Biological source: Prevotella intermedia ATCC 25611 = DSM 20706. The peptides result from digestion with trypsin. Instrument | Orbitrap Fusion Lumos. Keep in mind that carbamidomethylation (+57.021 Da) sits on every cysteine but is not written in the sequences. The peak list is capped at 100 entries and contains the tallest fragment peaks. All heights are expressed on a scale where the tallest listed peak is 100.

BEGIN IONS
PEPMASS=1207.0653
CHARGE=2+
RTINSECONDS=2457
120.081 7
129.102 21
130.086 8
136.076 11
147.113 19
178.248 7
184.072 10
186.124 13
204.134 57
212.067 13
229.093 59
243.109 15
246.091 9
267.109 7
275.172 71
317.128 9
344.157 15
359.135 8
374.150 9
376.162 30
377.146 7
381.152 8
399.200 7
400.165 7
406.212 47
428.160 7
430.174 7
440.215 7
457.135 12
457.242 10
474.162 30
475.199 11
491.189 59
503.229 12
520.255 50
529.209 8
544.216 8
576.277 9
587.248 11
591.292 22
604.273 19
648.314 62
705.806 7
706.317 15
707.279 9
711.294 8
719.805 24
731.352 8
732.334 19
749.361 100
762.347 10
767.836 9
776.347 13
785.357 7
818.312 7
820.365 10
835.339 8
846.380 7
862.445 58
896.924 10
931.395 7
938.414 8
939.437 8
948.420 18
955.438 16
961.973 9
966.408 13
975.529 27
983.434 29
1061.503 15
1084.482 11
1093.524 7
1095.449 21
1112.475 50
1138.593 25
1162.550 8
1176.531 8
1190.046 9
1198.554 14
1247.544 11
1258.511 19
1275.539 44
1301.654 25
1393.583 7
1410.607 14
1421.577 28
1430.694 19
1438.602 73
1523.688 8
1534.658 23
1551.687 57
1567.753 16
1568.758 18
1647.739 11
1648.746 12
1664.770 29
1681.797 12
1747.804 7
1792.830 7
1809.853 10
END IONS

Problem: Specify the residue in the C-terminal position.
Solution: Lysine (K).

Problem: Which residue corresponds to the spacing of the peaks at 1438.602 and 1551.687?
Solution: Gap: 113.085 | Match: leucine or isoleucine (L/I) | Residue mass: 113.084

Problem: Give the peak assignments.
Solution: 147.113 y1; 204.134 y2; 275.172 y3; 406.212 y4; 520.255 y5; 591.292 y6; 648.314 y7; 749.361 y8; 862.445 y9; 975.529 y10; 1138.593 y11; 1301.654 y12; 1430.694 y13; 1567.753 y14; 1681.797 y15; 1809.853 y16; 961.973 y17²⁺; 229.093 b2; 376.162 b3; 491.189 b4; 604.273 b5; 732.334 b6; 846.380 b7; 983.434 b8; 1112.475 b9; 1275.539 b10; 1438.602 b11; 719.805 b11²⁺; 1551.687 b12; 776.347 b12²⁺; 1664.770 b13; 129.102 y1-H2O; 130.086 y1-NH3; 186.124 y2-H2O; 503.229 y5-NH3; 731.352 y8-H2O; 1792.830 y16-NH3; 896.924 y16-NH3²⁺; 212.067 b2-NH3; 359.135 b3-NH3; 474.162 b4-NH3; 587.248 b5-NH3; 966.408 b8-NH3; 1095.449 b9-NH3; 1258.511 b10-NH3; 1421.577 b11-NH3; 711.294 b11-NH3²⁺; 1534.658 b12-NH3; 767.836 b12-NH3²⁺; 1647.739 b13-NH3; 1747.804 b14-H2O; 576.277 a5; 955.438 a8; 1084.482 a9; 1247.544 a10; 1410.607 a11; 1523.688 a12; 1198.554 precursor-NH3²⁺; 243.109 int(QN); 246.091 int(NM); 267.109 int(HE); 317.128 int(ANM); 344.157 int(TGAN); 374.150 int(GANM); 377.146 int(NFD); 381.152 int(NHE); 430.174 int(HEY); 440.215 int(YYI); 544.216 int(NHEY); 120.081 F immonium; 136.076 Y immonium; 1568.758 y14 iso1; 1648.746 b13-NH3 iso1

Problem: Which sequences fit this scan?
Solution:
1. NNFDIQNHEYYIITGANMAGK (prob. 99%)

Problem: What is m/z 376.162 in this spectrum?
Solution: m/z 376.162 corresponds to b3, i.e. the first 3 residues (NNF), charge 1+.

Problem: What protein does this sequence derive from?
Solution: DNA mismatch repair protein MutS (CTM58_05170, A0A2M8TUD4), residues 420 to 440; the same sequence is also encoded elsewhere (other genes: 13).

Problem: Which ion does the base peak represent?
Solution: Ion: y8. m/z: 749.361. Corresponds to the last 8 residues (TGANMAGK), charge 1+.